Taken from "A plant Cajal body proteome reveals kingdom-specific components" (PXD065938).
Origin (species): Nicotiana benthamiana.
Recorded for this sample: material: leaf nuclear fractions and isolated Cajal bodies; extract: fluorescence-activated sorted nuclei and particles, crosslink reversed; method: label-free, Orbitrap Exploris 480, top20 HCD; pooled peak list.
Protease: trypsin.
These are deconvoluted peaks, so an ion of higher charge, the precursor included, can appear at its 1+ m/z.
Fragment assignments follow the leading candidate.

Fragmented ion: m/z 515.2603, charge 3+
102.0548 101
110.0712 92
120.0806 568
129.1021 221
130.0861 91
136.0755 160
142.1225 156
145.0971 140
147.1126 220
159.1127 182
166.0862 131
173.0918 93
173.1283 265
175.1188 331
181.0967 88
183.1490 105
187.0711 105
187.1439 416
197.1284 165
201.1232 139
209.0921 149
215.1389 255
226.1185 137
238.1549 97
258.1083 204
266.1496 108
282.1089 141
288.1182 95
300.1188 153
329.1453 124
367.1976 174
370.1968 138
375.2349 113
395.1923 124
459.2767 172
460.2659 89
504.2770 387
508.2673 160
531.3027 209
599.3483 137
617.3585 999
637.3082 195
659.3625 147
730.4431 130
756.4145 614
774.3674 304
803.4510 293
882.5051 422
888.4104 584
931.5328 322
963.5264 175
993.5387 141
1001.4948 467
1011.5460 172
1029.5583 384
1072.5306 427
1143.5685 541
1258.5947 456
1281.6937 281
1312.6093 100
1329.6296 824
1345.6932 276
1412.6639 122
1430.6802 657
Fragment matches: 1329.6296 y11 | 1430.6802 y12 | 888.4104 y6 | 120.0806 immonium F | 1143.5685 y9 | 1001.4948 y7 | 1258.5947 y10 | 1072.5306 y8 | 187.1439 a2 | 175.1188 y1 | 774.3674 y5 | 215.1389 b2 | 258.1083 internal-ADA | 637.3082 y4 | 197.1284 b2-H2O | 508.2673 y3 | 145.0971 internal-TA-CO | 329.1453 internal-ADAA | 1412.6639 y12-H2O | 187.0711 internal-AD | 102.0548 immonium E | 1312.6093 y11-NH3 | 288.1182 internal-TAD | 173.0918 internal-TA | 110.0712 immonium H
Possible peptides:
- ITADAALNHEWFR - almost certain
Formula: C70H102N20O20
Error: +0.7 ppm
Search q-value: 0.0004
Observed mass: 1542.759 Da
Stretches of unproven order: W11-F12